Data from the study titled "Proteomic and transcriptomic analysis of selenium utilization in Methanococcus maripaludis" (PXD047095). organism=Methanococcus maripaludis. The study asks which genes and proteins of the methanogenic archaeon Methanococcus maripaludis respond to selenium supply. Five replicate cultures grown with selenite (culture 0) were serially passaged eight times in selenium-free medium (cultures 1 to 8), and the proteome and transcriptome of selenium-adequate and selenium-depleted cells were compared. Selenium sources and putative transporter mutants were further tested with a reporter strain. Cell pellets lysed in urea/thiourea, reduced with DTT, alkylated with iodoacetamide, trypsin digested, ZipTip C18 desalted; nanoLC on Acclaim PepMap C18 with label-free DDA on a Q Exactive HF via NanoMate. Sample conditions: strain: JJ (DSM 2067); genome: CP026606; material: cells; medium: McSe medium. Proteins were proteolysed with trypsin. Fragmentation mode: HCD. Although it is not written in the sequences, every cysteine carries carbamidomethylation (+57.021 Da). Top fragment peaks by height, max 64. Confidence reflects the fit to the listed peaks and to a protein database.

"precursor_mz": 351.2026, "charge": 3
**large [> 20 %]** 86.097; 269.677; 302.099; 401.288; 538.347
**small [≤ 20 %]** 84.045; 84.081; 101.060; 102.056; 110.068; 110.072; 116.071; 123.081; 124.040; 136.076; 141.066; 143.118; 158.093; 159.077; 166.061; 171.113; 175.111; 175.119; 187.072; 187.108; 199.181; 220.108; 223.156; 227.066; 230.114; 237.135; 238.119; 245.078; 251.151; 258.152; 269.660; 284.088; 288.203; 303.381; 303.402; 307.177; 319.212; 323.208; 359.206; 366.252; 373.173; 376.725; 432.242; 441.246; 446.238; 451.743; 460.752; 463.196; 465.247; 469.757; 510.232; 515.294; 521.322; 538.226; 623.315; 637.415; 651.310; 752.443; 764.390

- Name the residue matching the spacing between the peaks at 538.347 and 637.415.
  The spacing of 99.068 matches valine (V), whose residue mass is 99.068.

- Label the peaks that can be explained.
  y1 at 175.119, y2 at 288.203, y3 at 401.288, y4 at 538.347, y4²⁺ at 269.677, y5 at 637.415, y5²⁺ at 319.212, y6 at 752.443, y6²⁺ at 376.725, y7²⁺ at 441.246, y8²⁺ at 469.757, b2 at 171.113, b6 at 651.310, b7 at 764.390, y1-NH3 at 158.093, y4-NH3 at 521.322, y7-H2O²⁺ at 432.242, y8-H2O²⁺ at 460.752, a2 at 143.118, a6 at 623.315, GE-CO internal at 159.077, GE internal at 187.072, HL-CO internal at 223.156, ED-H2O internal at 227.066, VH internal at 237.135, ED internal at 245.078, HL internal at 251.151, GED-H2O internal at 284.088, GED internal at 302.099, DVHL internal at 465.247, Imm-E-H2O at 84.045, Imm-L/I at 86.097, Imm-E at 102.056, Imm-H at 110.072

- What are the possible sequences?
  LGEDVHLLR
Certainty: 99%

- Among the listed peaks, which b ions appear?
  b2, b6 and b7.